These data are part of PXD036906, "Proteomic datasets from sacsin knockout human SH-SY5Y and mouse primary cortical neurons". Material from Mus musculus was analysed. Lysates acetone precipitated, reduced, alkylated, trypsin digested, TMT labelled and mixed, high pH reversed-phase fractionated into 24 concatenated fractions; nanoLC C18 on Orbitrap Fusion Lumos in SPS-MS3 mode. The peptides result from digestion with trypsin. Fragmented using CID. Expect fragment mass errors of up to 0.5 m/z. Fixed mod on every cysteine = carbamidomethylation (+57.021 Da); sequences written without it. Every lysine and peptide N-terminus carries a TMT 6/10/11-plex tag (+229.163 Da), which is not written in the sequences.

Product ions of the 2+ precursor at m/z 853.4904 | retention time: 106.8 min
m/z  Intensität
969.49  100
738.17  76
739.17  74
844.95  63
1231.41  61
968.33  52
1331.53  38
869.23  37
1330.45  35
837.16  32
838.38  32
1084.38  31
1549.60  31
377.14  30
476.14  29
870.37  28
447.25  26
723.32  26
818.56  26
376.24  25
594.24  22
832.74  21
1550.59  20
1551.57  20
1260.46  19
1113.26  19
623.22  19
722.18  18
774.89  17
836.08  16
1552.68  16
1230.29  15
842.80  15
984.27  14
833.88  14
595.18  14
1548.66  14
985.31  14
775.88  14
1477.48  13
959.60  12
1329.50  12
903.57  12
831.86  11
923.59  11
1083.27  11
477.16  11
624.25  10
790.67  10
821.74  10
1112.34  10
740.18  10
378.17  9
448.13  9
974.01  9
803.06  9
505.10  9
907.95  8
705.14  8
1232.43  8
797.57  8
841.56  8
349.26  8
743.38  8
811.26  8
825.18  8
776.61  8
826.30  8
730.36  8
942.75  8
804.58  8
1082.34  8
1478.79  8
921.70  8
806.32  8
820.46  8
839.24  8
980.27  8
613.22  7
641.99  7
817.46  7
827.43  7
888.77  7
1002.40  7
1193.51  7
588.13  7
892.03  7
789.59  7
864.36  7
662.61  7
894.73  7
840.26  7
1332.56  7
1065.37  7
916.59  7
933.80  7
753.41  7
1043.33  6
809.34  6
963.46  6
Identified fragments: b4 = 738.17 | y6 = 968.33 | y5 = 869.23 | b9 = 1330.45 | b5 = 837.16 | b1 = 377.14 | b2 = 476.14 | y2 = 447.25 | y1 = 376.24 | y3 = 594.24 | b3 = 623.22 | y4 = 722.18 | y8 = 1230.29 | b6 = 984.27 | y9 = 1329.50 | y7 = 1083.27 | b2 isotope = 477.16 | b7 = 1112.34 | b1 isotope = 378.17 | y4-17 = 705.14 | a1 = 349.26 | y7-18 = 1065.37 | a5 = 809.34
Assignment: FVFDVFQFAK 0.99
Mods: only the fixed ones; Molecular formula: C80[13C]8H126N14[15N]2O18; Monoisotopic mass: 1704.9645 Da; Error: +1.0 ppm; Matched intensity: 31%; Bonds covered: 9 of 9; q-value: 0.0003; Taxon: Mus musculus